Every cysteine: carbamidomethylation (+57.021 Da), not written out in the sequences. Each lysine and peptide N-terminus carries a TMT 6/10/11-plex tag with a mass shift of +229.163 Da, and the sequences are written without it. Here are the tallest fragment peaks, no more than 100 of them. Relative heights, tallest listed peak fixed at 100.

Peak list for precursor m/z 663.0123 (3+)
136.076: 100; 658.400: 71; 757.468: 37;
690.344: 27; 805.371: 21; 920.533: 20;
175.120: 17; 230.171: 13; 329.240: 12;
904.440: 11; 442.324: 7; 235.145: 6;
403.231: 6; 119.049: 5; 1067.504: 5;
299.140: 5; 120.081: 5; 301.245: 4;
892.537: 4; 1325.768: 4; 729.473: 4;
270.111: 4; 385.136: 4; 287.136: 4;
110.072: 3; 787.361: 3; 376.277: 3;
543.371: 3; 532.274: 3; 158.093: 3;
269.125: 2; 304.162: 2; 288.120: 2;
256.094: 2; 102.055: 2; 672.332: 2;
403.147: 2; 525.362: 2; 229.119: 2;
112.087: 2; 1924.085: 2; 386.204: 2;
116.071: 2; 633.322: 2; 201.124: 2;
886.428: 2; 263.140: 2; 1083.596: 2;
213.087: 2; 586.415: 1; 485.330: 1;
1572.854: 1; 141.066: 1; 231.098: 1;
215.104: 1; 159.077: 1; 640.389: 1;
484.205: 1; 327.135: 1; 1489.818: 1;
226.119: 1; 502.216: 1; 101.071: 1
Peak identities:
| m/z | ion |
|---|---|
| 175.120 | y1 |
| 304.162 | y2 |
| 403.231 | y3 |
| 532.274 | y4 |
| 633.322 | y5 |
| 690.344 | y6 |
| 805.371 | y7 |
| 904.440 | y8 |
| 1067.504 | y9 |
| 329.240 | b1 |
| 442.324 | b2 |
| 543.371 | b3 |
| 658.400 | b4 |
| 757.468 | b5 |
| 920.533 | b6 |
| 1083.596 | b7 |
| 158.093 | y1-NH3 |
| 287.136 | y2-NH3 |
| 386.204 | y3-NH3 |
| 672.332 | y6-H2O |
| 787.361 | y7-H2O |
| 886.428 | y8-H2O |
| 525.362 | b3-H2O |
| 640.389 | b4-H2O |
| 301.245 | a1 |
| 729.473 | a5 |
| 892.537 | a6 |
| 141.066 | int(GT-H2O) |
| 159.077 | int(GT) |
| 201.124 | int(EV-CO) |
| 213.087 | int(TE-H2O) |
| 215.104 | int(DV) |
| 229.119 | int(EV) |
| 231.098 | int(TE) |
| 235.145 | int(VY-CO) |
| 263.140 | int(VY) |
| 270.111 | int(GTE-H2O) |
| 288.120 | int(GTE) |
| 299.140 | int(YY-CO) |
| 327.135 | int(YY) |
| 403.147 | int(DGTE) |
| 102.055 | Imm-E |
| 112.087 | Imm-R-NH3 |
| 136.076 | Imm-Y |
| 230.171 | tag ion |
Matches:
1. VITDVYYVDGTEVER (0.99)
Modified residues: only the fixed ones; Precursor mass error: +0.1 ppm; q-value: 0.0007; Observed mass: 1986.015 Da

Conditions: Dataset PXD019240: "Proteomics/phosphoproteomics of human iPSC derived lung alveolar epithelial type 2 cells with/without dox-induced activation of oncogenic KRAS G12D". The sample was prepared from Homo sapiens. Protease used: trypsin. The mass spectrometer was Q Exactive HF-X. The software merged each recognised isotope cluster into one peak at charge 1.